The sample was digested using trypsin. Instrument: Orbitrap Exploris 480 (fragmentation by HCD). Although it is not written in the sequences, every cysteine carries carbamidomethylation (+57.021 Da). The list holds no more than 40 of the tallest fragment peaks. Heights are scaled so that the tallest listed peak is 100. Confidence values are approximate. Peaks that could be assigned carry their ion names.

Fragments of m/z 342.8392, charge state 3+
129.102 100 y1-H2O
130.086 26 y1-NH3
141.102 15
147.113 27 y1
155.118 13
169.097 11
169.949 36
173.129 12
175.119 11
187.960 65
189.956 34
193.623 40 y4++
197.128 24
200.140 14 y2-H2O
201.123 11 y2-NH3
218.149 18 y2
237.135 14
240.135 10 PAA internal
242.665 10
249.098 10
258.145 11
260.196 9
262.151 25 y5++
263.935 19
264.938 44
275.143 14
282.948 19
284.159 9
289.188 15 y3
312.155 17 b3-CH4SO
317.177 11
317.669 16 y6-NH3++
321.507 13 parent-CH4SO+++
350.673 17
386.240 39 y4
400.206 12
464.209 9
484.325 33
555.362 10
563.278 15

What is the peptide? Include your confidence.
M(ox)DLQHPAAK [99%]

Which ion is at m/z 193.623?
The peak at m/z 193.623 is y4++: the last 4 residues (PAAK), charge 2+.

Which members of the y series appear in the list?
y1, y2, y3, y4 and y5.

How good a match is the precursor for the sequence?
Calculation gives m/z 342.8394, hence an error of -0.6 ppm.

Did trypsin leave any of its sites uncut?
No.